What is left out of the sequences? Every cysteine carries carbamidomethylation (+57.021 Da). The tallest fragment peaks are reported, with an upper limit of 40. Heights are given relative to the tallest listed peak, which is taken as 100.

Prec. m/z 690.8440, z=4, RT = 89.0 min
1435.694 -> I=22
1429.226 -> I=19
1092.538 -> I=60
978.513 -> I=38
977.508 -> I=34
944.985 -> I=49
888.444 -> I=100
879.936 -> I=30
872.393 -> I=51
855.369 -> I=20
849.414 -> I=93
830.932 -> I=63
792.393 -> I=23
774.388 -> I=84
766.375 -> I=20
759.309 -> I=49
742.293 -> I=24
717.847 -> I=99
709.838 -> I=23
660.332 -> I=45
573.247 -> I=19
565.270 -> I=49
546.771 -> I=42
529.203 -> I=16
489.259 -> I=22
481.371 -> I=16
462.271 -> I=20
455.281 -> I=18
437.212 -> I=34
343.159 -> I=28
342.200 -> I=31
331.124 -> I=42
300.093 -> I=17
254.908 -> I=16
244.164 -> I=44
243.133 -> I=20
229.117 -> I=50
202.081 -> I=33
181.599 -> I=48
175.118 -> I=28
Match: SNELEDALLDLLDNLDKGNIQFDR
Confidence: 99%
Modified residues: none
Formula: C118H190N32O44
Calculated monoisotopic mass: 2759.3614 Da
Intensity explained: 81%
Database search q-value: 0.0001
Neutral mass: 2759.347 Da
Explained peaks: 175.12 = y1; 437.21 = y3; 565.27 = y4; 792.39 = y6; 849.41 = y7; 977.51 = y8; 489.26 = y8^2; 1092.54 = y9; 546.77 = y9^2; 660.33 = y11^2; 717.85 = y12^2; 774.39 = y13^2; 830.93 = y14^2; 888.44 = y15^2; 944.99 = y16^2; 202.08 = b2; 331.12 = b3; 573.25 = b5; 759.31 = b7; 872.39 = b8; 879.94 = y15-NH3^2; 855.37 = b8-NH3; 229.12 = internal LD; 243.13 = internal EL; 342.20 = internal LLD; 343.16 = internal LDN; 455.28 = internal LLDL; 978.51 = y8 isotope

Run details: Proteolysis was carried out with trypsin. Mass spectrometer: Orbitrap Fusion Lumos. Fragmentation method: HCD.